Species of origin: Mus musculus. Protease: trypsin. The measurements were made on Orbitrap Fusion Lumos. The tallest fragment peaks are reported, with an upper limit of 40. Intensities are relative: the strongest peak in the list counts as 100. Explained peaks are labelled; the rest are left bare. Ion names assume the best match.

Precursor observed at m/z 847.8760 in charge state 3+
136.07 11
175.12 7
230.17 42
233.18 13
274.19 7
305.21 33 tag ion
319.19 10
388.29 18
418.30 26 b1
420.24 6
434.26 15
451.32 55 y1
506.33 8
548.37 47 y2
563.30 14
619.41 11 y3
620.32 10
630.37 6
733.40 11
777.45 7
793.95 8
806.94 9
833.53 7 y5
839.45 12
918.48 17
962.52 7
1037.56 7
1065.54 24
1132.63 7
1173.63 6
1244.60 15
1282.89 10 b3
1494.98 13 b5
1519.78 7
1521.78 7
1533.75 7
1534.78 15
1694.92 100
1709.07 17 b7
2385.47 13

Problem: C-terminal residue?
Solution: Lysine (K).

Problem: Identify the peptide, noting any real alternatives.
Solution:
* [TMTpro]-LK[TMTpro]K[TMTpro]PDVDITAPK[TMTpro] - 0.99

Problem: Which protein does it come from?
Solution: AHNAK nucleoprotein (Ahnak, E9Q616), residues 3101 to 3112.